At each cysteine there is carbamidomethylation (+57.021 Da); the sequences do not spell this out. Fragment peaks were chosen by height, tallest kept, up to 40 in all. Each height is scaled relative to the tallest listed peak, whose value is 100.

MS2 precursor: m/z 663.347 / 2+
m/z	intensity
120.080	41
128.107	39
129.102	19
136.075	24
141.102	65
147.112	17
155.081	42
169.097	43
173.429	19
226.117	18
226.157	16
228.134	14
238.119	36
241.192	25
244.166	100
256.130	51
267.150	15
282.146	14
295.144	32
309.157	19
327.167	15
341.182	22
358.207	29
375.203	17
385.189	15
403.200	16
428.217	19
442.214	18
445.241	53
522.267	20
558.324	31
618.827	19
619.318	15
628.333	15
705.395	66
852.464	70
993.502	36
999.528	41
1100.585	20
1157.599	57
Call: APGTFFFLSNPK (0.99)
Modified residues: none; Elemental formula: C65H92N14O16; Monoisotopic mass: 1324.6816 Da; Cleavages seen: 10 of 11; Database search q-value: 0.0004
Matched peaks:
120.080	41	imm F
128.107	39	unknown
129.102	19	y1-18
136.075	24	unknown
141.102	65	a2
147.112	17	y1
155.081	42	internal-PG
169.097	43	b2
173.429	19	unknown
226.117	18	b3
226.157	16	y2-18
228.134	14	unknown
238.119	36	internal-PGT-18
241.192	25	unknown
244.166	100	y2
256.130	51	internal-PGT
267.150	15	internal-FF-28
282.146	14	unknown
295.144	32	internal-FF
309.157	19	b4-18
327.167	15	b4
341.182	22	y3-17
358.207	29	y3
375.203	17	unknown
385.189	15	unknown
403.200	16	internal-PGTF
428.217	19	y4-17
442.214	18	internal-FFF
445.241	53	y4
522.267	20	unknown
558.324	31	y5
618.827	19	y11-18^2
619.318	15	y11-17^2
628.333	15	unknown
705.395	66	y6
852.464	70	y7
993.502	36	unknown
999.528	41	y8
1100.585	20	y9
1157.599	57	y10

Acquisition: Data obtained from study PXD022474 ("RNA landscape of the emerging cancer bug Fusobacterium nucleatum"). The sample was prepared from Fusobacterium nucleatum subsp. nucleatum ATCC 23726. Sample details: strain: ATCC 23726. The proteins were cleaved with trypsin. MS instrument: Orbitrap Fusion | fragmentation: HCD.